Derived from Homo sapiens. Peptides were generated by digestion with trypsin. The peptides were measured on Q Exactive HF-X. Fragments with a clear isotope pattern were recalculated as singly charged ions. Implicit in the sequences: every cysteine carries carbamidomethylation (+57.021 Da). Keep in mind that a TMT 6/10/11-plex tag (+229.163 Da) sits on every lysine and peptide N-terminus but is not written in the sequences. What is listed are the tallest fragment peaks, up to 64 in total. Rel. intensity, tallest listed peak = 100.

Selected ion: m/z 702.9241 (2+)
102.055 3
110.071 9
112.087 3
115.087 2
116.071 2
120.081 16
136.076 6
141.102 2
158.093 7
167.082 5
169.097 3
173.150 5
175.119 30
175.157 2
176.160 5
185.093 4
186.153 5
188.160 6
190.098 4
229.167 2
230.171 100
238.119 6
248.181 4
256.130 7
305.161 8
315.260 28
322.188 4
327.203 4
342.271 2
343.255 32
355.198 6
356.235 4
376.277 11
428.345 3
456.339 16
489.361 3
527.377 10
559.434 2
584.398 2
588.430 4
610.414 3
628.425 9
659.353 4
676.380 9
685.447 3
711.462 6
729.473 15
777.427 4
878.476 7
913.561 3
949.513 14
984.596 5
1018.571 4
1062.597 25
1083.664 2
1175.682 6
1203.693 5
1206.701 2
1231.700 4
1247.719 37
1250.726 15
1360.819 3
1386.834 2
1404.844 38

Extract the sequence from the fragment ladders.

Precursor m/z 702.9241, charge 2+, neutral mass 1403.834 Da.

The y-ion series, read from the C-terminus, with a start of 19.018 (water plus a proton):
y1 175.119: +156.101 = R
y2 322.188: +147.069 = F
y? 676.380: +354.192 = a gap, not read here
y? 777.427: +101.047 = T
y? 878.476: +101.049 = T
y? 949.513: +71.037 = A
y? 1062.597: +113.084 = L/I
Gap from the last y ion to MH+: 342.24 = L/I with the terminal +229.16

b series read N-terminus first; origin at a proton (1.007):
b1 343.255: +342.248 = L/I with the terminal +229.16
b2 456.339: +113.084 = L/I
b3 527.377: +71.038 = A
b4 628.425: +101.048 = T
b5 729.473: +101.048 = T
b7 913.561: +184.088 = a gap that fits P + S (order open)
b8 984.596: +71.035 = A
b9 1083.664: +99.068 = V
Step from the last b ion to MH+ less water: 303.17 = a gap that fits F + R (order open)

What the steps support is LLATT[184.088 Da]AVFR; they leave the rest open. Leu and Ile weigh the same, so both are written L.

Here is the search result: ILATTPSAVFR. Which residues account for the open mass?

184.088 = PS (calculated 184.085)
Calculated mass 1403.834 Da; observed 1403.834 Da.

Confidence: 0.99
Annotated peaks:
112.087 → imm R-NH3
120.081 → imm F
158.093 → y1-NH3
167.082 → PS-H2O internal
175.119 → y1
185.093 → PS internal
230.171 → whole tag
238.119 → PSA-H2O internal
256.130 → PSA internal
305.161 → y2-NH3
315.260 → a1
322.188 → y2
343.255 → b1
355.198 → PSAV internal
428.345 → a2
456.339 → b2
527.377 → b3
610.414 → b4-H2O
628.425 → b4
659.353 → y6-NH3
676.380 → y6
711.462 → b5-H2O
729.473 → b5
777.427 → y7
878.476 → y8
913.561 → b7
949.513 → y9
984.596 → b8
1062.597 → y10
1083.664 → b9
1404.844 → prec